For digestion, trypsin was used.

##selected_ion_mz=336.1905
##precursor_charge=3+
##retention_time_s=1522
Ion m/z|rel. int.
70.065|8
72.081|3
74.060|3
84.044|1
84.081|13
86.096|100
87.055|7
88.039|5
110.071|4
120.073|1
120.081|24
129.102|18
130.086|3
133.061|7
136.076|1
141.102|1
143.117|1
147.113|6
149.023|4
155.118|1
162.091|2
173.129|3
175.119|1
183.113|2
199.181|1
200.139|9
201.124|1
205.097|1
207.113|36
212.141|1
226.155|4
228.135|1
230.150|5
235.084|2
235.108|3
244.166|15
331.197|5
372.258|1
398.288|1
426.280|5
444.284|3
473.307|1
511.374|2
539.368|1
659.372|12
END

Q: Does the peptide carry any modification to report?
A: None.

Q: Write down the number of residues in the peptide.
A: Residue count: 9.

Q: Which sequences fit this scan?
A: {"SFSQLLSPK": "98%"}

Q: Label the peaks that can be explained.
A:
ion	m/z
imm P	70.065
y1++	74.060
imm Q-NH3	84.044
imm K-NH3	84.081
imm L/I	86.096
imm F	120.081
y1-H2O	129.102
y1-NH3	130.086
y1	147.113
int(LS-CO)	173.129
int(LS-H2O)	183.113
int(LS)	201.124
a2	207.113
y2-H2O	226.155
b2	235.108
y2	244.166
y3	331.197
y4	444.284